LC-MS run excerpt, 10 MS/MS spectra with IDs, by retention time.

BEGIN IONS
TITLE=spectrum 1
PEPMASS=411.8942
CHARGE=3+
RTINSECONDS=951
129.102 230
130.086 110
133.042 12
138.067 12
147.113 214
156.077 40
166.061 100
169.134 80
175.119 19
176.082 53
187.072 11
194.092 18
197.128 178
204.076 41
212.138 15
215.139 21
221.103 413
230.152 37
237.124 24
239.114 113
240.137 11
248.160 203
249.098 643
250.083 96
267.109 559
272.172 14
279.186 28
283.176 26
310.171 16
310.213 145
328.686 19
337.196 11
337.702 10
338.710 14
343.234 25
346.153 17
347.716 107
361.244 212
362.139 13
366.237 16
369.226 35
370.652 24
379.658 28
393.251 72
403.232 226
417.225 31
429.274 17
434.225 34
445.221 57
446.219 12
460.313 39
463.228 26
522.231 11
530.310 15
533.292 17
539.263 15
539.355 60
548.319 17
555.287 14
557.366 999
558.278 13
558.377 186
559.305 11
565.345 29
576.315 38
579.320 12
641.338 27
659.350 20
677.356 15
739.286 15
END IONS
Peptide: KSKDELVDATK
Certainty: 0.90
Other contenders: none in contention
Formula: C52H92N14O20
Bonds covered: 4 of 10
From protein: Carboxylic ester hydrolase (ces3, A0A8P4KE00)
Organism: Dicentrarchus labrax
Order not shown by the fragments: K1-L6, D8-A9
Peak assignments:
* 147.113 = y1
* 248.160 = y2
* 434.225 = y4
* 533.292 = y5
* 129.102 = y1-H2O
* 130.086 = y1-NH3
* 230.152 = y2-H2O
Probable co-eluting peptide: EHPVLTK, 2+, precursor 412.24. Ions: b2 267.109, y3 361.244, y4 460.313, b4 463.228, y5 557.366, b5 576.315

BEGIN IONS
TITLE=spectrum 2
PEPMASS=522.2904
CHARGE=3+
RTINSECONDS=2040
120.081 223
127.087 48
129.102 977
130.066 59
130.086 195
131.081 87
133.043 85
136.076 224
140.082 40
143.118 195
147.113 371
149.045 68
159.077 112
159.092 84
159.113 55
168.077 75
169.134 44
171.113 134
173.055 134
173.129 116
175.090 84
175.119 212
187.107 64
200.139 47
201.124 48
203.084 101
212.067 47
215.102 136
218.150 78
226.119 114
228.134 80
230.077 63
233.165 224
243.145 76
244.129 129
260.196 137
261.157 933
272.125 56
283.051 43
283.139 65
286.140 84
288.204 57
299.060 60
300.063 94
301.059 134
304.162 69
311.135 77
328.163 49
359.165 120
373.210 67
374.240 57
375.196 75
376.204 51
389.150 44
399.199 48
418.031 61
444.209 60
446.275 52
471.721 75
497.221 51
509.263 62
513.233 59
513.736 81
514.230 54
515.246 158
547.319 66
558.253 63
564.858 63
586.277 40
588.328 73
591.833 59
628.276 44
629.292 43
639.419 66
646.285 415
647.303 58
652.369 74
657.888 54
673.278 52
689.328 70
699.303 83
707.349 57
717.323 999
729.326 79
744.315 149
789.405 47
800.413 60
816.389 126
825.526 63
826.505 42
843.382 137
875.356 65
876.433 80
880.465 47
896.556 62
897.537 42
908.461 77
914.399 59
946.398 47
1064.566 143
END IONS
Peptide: TGTLKPSDLETFKK
Certainty: 0.90
Other contenders: none in contention
Formula: C70H117N17O23
Bonds covered: 7 of 13
From protein: Uncharacterized protein (LOC127375721, A0A8P4G7J1)
Organism: Dicentrarchus labrax
Order not shown by the fragments: T1-G2, T3-L4, P6-S7, E10-K13
Peak assignments:
* 147.113 = y1
* 652.369 = y5
* 880.465 = y7
* 1064.566 = y9
* 159.077 = b2
* 373.210 = b4
* 800.413 = b8
* 129.102 = y1-H2O
* 130.086 = y1-NH3
* 588.328 = y10-NH3²⁺
* 131.081 = a2
* 120.081 = imm(F)

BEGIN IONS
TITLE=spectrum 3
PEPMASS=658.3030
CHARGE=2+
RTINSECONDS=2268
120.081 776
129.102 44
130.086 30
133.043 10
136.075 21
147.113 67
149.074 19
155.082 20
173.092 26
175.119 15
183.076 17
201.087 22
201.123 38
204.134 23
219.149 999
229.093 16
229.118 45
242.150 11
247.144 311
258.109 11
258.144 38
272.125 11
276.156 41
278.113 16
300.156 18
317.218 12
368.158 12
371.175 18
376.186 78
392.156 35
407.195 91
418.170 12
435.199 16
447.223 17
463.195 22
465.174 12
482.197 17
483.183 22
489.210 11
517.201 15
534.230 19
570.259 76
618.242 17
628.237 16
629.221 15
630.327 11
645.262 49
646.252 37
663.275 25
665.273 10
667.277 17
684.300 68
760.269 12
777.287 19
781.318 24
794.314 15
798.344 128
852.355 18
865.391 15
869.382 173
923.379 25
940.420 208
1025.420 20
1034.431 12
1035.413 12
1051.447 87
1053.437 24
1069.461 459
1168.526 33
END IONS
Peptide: FVEAANNYMEK
Certainty: 0.99
Other contenders: none in contention
Formula: C58H86N14O19S
Bonds covered: 10 of 10
From protein: Vitellogenin domain-containing protein (apobb.1, A0A8C4GX89)
Organism: Dicentrarchus labrax
Order not shown by the fragments: none
Peak assignments:
* 147.113 = y1
* 276.156 = y2
* 407.195 = y3
* 570.259 = y4
* 684.300 = y5
* 798.344 = y6
* 869.382 = y7
* 435.199 = y7²⁺
* 940.420 = y8
* 1069.461 = y9
* 1168.526 = y10
* 247.144 = b2
* 376.186 = b3
* 447.223 = b4
* 129.102 = y1-H2O
* 130.086 = y1-NH3
* 258.144 = y2-H2O
* 667.277 = y5-NH3
* 781.318 = y6-NH3
* 852.355 = y7-NH3
* 1051.447 = y9-H2O
* 219.149 = a2
* 173.092 = int EA-CO
* 183.076 = int EA-H2O
* 201.087 = int EA
* 201.123 = int VE-CO
* 229.093 = int NN
* 229.118 = int VE
* 272.125 = int EAA
* 278.113 = int NY
* 300.156 = int VEA
* 392.156 = int NNY
* 463.195 = int ANNY
* 120.081 = imm(F)
* 136.075 = imm(Y)

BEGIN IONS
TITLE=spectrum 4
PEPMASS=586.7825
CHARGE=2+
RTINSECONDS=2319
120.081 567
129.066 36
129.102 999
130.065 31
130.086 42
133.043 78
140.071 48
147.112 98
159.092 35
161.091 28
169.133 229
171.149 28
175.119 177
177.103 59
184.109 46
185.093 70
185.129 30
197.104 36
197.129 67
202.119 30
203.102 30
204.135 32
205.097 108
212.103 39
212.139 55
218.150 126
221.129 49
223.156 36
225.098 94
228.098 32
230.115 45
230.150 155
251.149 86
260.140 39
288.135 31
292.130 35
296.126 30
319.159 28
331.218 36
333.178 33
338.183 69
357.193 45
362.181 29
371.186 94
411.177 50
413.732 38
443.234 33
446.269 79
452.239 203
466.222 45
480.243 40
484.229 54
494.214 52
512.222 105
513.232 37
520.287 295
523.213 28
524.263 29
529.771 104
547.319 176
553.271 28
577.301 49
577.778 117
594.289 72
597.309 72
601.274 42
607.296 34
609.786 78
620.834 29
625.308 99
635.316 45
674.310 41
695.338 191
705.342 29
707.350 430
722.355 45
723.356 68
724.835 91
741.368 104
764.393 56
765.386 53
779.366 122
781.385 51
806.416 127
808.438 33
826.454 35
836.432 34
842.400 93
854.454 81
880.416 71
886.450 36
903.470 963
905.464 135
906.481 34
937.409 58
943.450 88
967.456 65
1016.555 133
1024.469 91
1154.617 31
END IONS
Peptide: QTTFTNFDAK
Certainty: 0.99
Other contenders: none in contention
Formula: C52H77N13O18
Bonds covered: 8 of 9
From protein: Carbonic anhydrase (cahz, A0A8P4KG53)
Organism: Dicentrarchus labrax
Order not shown by the fragments: Q1-T2
Peak assignments:
* 147.112 = y1
* 218.150 = y2
* 333.178 = y3
* 480.243 = y4
* 594.289 = y5
* 695.338 = y6
* 842.400 = y7
* 943.450 = y8
* 230.115 = b2
* 129.102 = y1-H2O
* 130.086 = y1-NH3
* 212.103 = b2-H2O
* 937.409 = b8-H2O
* 202.119 = a2
* 577.778 = prec-H2O²⁺
* 120.081 = imm(F)
Probable co-eluting peptide: TKTWSHLPVC[Carbamidomethyl]TSALR, 3+, precursor 586.31. Ions: y1 175.119, b2 230.150, y4 446.269, y5 547.319, y6 707.350, b6 741.368, y7 806.416, b7 854.454, y8 903.470, y9 1016.555

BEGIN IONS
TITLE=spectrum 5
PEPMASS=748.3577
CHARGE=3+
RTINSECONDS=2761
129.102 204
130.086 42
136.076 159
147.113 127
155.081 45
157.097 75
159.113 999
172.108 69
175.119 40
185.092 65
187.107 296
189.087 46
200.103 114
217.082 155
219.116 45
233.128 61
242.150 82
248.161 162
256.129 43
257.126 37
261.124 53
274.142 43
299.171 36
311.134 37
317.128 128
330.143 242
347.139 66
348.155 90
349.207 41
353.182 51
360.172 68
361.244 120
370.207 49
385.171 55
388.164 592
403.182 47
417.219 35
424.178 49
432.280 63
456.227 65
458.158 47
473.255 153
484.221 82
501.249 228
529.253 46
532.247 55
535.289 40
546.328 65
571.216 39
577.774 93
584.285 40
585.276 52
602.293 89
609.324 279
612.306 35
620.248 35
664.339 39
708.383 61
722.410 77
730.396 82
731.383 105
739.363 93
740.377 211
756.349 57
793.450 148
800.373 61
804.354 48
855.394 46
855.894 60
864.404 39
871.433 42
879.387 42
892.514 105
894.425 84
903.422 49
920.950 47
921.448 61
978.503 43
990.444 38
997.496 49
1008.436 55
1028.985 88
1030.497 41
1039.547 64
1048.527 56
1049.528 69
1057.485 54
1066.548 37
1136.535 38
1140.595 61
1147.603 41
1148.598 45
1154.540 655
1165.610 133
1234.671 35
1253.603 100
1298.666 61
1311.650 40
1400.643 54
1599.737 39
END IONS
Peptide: SVSELQAQM[Oxidation]VPYTEEMKEK
Certainty: 0.99
Other contenders: none in contention
Formula: C95H155N23O35S2
Bonds covered: 13 of 18
From protein: Apolipoprotein A-IV (A0A8C4E2Y0)
Organism: Dicentrarchus labrax
Order not shown by the fragments: S1-V2, A7-Q8, T13-E14, M16-E18
Peak assignments:
* 147.113 = y1
* 535.289 = y4
* 664.339 = y5
* 894.425 = y7
* 1057.485 = y8
* 529.253 = y8²⁺
* 1154.540 = y9
* 577.774 = y9²⁺
* 1253.603 = y10
* 1400.643 = y11
* 1599.737 = y13
* 800.373 = y13²⁺
* 864.404 = y14²⁺
* 920.950 = y15²⁺
* 1028.985 = y17²⁺
* 187.107 = b2
* 274.142 = b3
* 403.182 = b4
* 990.444 = b9
* 129.102 = y1-H2O
* 130.086 = y1-NH3
* 1136.535 = y9-H2O
* 756.349 = y12-NH3²⁺
* 855.394 = y14-H2O²⁺
* 855.894 = y14-NH3²⁺
* 256.129 = b3-H2O
* 385.171 = b4-H2O
* 159.113 = a2
* 347.139 = int AQM[Oxidation]
* 136.076 = imm(Y)
* 921.448 = y15²⁺ isotope

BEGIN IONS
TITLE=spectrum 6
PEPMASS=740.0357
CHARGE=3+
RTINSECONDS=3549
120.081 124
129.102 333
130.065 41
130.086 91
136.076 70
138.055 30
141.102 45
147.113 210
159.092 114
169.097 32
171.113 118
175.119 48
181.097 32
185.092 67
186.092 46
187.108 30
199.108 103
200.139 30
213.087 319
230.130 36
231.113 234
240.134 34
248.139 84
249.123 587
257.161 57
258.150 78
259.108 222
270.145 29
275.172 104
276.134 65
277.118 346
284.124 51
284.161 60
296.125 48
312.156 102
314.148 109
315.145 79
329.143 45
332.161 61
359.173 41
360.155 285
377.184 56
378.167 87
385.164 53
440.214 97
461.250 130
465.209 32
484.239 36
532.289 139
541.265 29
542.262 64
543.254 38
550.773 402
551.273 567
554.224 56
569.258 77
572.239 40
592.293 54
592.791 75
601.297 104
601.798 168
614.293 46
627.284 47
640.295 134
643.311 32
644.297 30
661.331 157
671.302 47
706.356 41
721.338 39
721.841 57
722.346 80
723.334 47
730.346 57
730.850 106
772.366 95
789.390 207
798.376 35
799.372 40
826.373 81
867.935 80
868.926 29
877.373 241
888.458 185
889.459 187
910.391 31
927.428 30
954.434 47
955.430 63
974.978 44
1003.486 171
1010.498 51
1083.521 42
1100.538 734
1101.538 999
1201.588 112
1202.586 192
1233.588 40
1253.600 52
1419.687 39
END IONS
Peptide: TPADVTTLSVEVKPEADC[Carbamidomethyl]TGK
Certainty: 0.90
Other contenders: none in contention
Formula: C93H156N24O36S
Bonds covered: 9 of 20
Order not shown by the fragments: D4-V5, T6-L8, S9-V10, E11-K13, P14-D17, C18-G20
Peak assignments:
* 147.113 = y1
* 465.209 = y4
* 877.373 = y8
* 1233.588 = y11
* 1419.687 = y13
* 867.935 = y16²⁺
* 974.978 = y18²⁺
* 1010.498 = y19²⁺
* 706.356 = y20³⁺
* 199.108 = b2
* 270.145 = b3
* 484.239 = b5
* 129.102 = y1-H2O
* 130.086 = y1-NH3
* 187.108 = y2-NH3
* 181.097 = b2-H2O
* 868.926 = b17-NH3²⁺
* 171.113 = a2

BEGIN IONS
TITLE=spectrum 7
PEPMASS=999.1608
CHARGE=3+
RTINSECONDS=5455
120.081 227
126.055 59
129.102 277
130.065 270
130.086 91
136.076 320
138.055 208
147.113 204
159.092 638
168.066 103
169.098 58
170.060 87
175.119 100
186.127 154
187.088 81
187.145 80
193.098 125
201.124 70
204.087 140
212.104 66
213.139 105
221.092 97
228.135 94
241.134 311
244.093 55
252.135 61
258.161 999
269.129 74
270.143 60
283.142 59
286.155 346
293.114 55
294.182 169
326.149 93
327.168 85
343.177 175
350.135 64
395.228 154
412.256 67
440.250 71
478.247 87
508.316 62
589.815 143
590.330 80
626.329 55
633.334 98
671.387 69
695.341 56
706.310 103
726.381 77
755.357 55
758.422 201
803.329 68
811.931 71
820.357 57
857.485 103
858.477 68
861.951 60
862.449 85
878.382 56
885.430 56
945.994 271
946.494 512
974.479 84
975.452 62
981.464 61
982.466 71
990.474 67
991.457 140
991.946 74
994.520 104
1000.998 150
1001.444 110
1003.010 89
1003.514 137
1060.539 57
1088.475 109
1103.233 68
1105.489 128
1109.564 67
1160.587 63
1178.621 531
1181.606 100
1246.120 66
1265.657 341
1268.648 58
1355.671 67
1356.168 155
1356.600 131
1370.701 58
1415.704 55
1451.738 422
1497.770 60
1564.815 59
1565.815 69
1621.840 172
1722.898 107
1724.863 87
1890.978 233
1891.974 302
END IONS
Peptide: WVGYEENLNPATGIWSPSHVSYLTFK
Certainty: 0.99
Other contenders: none in contention
Formula: C141H199N33O40
Bonds covered: 18 of 25
Order not shown by the fragments: W1-V2, Y4-N7, P10-A11, P17-H19
Peak assignments:
* 147.113 = y1
* 294.182 = y2
* 395.228 = y3
* 508.316 = y4
* 671.387 = y5
* 758.422 = y6
* 857.485 = y7
* 1178.621 = y10
* 589.815 = y10²⁺
* 1265.657 = y11
* 633.334 = y11²⁺
* 1451.738 = y12
* 726.381 = y12²⁺
* 1564.815 = y13
* 1621.840 = y14
* 1722.898 = y15
* 861.951 = y15²⁺
* 1890.978 = y17
* 945.994 = y17²⁺
* 1003.010 = y18²⁺
* 1355.671 = y24²⁺
* 286.155 = b2
* 343.177 = b3
* 878.382 = b7
* 991.457 = b8
* 1105.489 = b9
* 129.102 = y1-H2O
* 130.086 = y1-NH3
* 1088.475 = b9-NH3
* 258.161 = a2
* 169.098 = int PA
* 193.098 = int GY-CO
* 212.104 = int NP
* 221.092 = int GY
* 228.135 = int NL
* 244.093 = int EN
* 252.135 = int PAT-H2O
* 270.143 = int PAT
* 283.142 = int NPA
* 293.114 = int YE
* 327.168 = int PATG
* 350.135 = int GYE
* 440.250 = int PATGI
* 626.329 = int PATGIW
* 120.081 = imm(F)
* 136.076 = imm(Y)
* 159.092 = imm(W)
* 862.449 = y15²⁺ isotope
* 946.494 = y17²⁺ isotope
* 1003.514 = y18²⁺ isotope
* 1356.168 = y24²⁺ isotope
* 1565.815 = y13 isotope
* 1891.974 = y17 isotope

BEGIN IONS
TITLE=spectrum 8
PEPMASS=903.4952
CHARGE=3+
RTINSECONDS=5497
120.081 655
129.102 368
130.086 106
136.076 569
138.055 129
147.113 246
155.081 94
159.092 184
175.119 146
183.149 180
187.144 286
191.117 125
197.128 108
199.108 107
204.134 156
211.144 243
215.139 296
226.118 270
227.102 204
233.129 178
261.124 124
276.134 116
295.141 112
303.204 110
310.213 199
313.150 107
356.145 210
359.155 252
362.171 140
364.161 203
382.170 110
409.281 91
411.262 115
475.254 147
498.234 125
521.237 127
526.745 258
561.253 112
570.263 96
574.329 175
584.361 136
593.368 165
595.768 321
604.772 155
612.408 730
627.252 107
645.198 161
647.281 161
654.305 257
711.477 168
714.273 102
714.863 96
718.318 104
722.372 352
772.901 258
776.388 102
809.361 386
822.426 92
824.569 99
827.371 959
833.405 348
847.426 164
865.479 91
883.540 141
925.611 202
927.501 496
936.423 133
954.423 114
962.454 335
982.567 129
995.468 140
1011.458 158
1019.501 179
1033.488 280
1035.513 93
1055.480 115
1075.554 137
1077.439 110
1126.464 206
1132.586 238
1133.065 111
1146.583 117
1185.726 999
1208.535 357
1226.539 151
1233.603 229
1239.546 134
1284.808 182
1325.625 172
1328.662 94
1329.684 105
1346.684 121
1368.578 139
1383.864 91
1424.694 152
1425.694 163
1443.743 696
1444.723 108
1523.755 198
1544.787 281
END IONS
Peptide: HTQEMSLPAGSSVVVPYTIVPLVVGK
Certainty: 0.99
Other contenders: none in contention
Formula: C123H202N30O36S
Bonds covered: 16 of 25
From protein: Complement component c3b, tandem duplicate 1 (LOC127354096, A0A8C4GSL5)
Organism: Dicentrarchus labrax
Order not shown by the fragments: H1-M5, S6-L7, P8-A9, P16-Y17, P21-V23
Peak assignments:
* 147.113 = y1
* 204.134 = y2
* 303.204 = y3
* 612.408 = y6
* 711.477 = y7
* 824.569 = y8
* 925.611 = y9
* 1185.726 = y11
* 593.368 = y11²⁺
* 1284.808 = y12
* 1383.864 = y13
* 627.252 = b5
* 827.371 = b7
* 995.468 = b9
* 498.234 = b9²⁺
* 526.745 = b10²⁺
* 570.263 = b11²⁺
* 1226.539 = b12
* 1325.625 = b13
* 1424.694 = b14
* 1523.755 = b15
* 129.102 = y1-H2O
* 130.086 = y1-NH3
* 584.361 = y11-H2O²⁺
* 809.361 = b7-H2O
* 561.253 = b11-H2O²⁺
* 1208.535 = b12-H2O
* 604.772 = b12-H2O²⁺
* 654.305 = b13-H2O²⁺
* 226.118 = int PAG
* 310.213 = int IVP
* 313.150 = int PAGS
* 359.155 = int TQE
* 362.171 = int PYT
* 409.281 = int VPLV
* 411.262 = int TIVP
* 475.254 = int PYTI
* 136.076 = imm(Y)
* 1425.694 = b14 isotope

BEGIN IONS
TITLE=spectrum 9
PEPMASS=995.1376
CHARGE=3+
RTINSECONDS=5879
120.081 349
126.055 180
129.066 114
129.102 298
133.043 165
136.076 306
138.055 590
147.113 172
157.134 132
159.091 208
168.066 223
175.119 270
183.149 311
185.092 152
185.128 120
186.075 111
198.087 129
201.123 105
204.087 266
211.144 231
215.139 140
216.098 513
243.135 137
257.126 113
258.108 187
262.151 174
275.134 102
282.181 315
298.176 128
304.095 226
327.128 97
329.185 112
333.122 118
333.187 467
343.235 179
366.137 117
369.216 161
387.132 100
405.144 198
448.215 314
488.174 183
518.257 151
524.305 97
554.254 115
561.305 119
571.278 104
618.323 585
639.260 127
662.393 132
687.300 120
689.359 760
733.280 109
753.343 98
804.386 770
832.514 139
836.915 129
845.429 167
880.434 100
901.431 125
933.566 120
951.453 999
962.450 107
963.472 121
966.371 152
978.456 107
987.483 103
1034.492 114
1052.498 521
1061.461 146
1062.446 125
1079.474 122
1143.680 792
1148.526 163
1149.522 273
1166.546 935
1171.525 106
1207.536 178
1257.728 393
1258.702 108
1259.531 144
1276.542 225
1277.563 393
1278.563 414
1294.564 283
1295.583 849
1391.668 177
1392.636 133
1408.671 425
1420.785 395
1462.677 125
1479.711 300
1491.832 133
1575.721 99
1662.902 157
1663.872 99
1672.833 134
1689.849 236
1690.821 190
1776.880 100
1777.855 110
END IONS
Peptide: DGMTTSGTNTLQSPLALENTFDAGLDASR
Certainty: 0.99
Other contenders: none in contention
Formula: C123H199N35O49S
Bonds covered: 19 of 28
Order not shown by the fragments: D1-M3, T5-L11, P14-L15
Peak assignments:
* 175.119 = y1
* 262.151 = y2
* 333.187 = y3
* 448.215 = y4
* 561.305 = y5
* 618.323 = y6
* 689.359 = y7
* 804.386 = y8
* 951.453 = y9
* 1052.498 = y10
* 1166.546 = y11
* 1295.583 = y12
* 1408.671 = y13
* 1479.711 = y14
* 1689.849 = y16
* 845.429 = y16²⁺
* 1776.880 = y17
* 304.095 = b3
* 405.144 = b4
* 1079.474 = b11
* 1207.536 = b12
* 1294.564 = b13
* 1575.721 = b16
* 216.098 = y4-NH3²⁺
* 1034.492 = y10-H2O
* 1148.526 = y11-H2O
* 1149.522 = y11-NH3
* 1277.563 = y12-H2O
* 1278.563 = y12-NH3
* 1462.677 = y14-NH3
* 1672.833 = y16-NH3
* 836.915 = y16-NH3²⁺
* 880.434 = y17-NH3²⁺
* 387.132 = b4-H2O
* 488.174 = b5-H2O
* 733.280 = b8-H2O
* 1061.461 = b11-H2O
* 1062.446 = b11-NH3
* 1276.542 = b13-H2O
* 129.066 = int AG
* 157.134 = int LA-CO
* 183.149 = int PL-CO
* 185.092 = int SP
* 185.128 = int LA
* 211.144 = int PL
* 215.139 = int TL
* 243.135 = int LE
* 282.181 = int PLA
* 298.176 = int SPL
* 369.216 = int SPLA
* 524.305 = int PLALE
* 120.081 = imm(F)
Probable co-eluting peptide: TNIGNAYNPLTGIFTAPVK, 2+, precursor 996.03. Ions: y1 147.113, b3 329.185, y3 343.235, y11 1143.680, y12 1257.728, y13 1420.785, y14 1491.832

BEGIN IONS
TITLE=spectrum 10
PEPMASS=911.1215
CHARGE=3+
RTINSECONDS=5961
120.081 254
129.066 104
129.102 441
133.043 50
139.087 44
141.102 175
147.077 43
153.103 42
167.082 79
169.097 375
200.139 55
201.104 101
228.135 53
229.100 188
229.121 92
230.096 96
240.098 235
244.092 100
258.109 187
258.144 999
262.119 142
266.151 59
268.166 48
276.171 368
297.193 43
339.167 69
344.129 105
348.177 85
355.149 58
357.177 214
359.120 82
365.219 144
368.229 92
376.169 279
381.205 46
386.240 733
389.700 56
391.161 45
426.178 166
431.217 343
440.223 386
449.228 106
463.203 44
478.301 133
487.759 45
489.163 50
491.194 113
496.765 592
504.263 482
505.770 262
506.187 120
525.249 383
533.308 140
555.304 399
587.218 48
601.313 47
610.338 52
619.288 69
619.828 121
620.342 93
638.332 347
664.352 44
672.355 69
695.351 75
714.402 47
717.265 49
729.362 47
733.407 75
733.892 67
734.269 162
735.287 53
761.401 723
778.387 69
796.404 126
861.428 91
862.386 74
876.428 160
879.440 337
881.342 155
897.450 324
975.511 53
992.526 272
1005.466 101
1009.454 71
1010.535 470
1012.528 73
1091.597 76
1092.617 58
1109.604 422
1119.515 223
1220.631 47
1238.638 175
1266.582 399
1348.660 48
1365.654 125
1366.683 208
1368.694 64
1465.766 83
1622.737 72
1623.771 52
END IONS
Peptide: C[Carbamidomethyl]PPAVIGTTLVEQVFNEDPMFKPAA
Certainty: 0.98
Other contenders: none in contention
Formula: C123H191N29O37S2
Bonds covered: 20 of 24
From protein: Cystatin fetuin-B-type domain-containing protein (A0A8P4G3X5)
Organism: Dicentrarchus labrax
Order not shown by the fragments: C1-P3, P23-A25
Peak assignments:
* 258.144 = y3
* 386.240 = y4
* 533.308 = y5
* 664.352 = y6
* 761.401 = y7
* 381.205 = y7²⁺
* 876.428 = y8
* 1005.466 = y9
* 1119.515 = y10
* 1266.582 = y11
* 1365.654 = y12
* 1622.737 = y14
* 355.149 = b3
* 426.178 = b4
* 525.249 = b5
* 638.332 = b6
* 695.351 = b7
* 796.404 = b8
* 897.450 = b9
* 1010.535 = b10
* 1109.604 = b11
* 1238.638 = b12
* 1366.683 = b13
* 1465.766 = b14
* 368.229 = y4-H2O
* 778.387 = b8-H2O
* 879.440 = b9-H2O
* 992.526 = b10-H2O
* 1091.597 = b11-H2O
* 1220.631 = b12-H2O
* 133.043 = a1
* 230.096 = a2
* 610.338 = a6
* 141.102 = int PA-CO
* 169.097 = int PA
* 200.139 = int QV-CO
* 201.104 = int PM-CO
* 228.135 = int QV
* 229.100 = int PM
* 240.098 = int EQ-H2O
* 244.092 = int NE
* 258.109 = int EQ
* 262.119 = int FN
* 266.151 = int PPA
* 268.166 = int PAV
* 276.171 = int FK
* 297.193 = int KPA
* 339.167 = int VEQ-H2O
* 344.129 = int DPM
* 357.177 = int VEQ
* 359.120 = int NED
* 365.219 = int PPAV
* 376.169 = int PMF
* 391.161 = int FNE
* 478.301 = int PPAVI
* 491.194 = int DPMF
* 504.263 = int PMFK
* 506.187 = int FNED
* 601.313 = int PMFKP
* 672.355 = int PMFKPA
* 120.081 = imm(F)

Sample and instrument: Organism of origin: Dicentrarchus labrax. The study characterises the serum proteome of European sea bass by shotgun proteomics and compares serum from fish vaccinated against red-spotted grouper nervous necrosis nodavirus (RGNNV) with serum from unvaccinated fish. Sample conditions: material: blood serum. Digestion protease: trypsin. For these measurements the instrument was Orbitrap Exploris 480.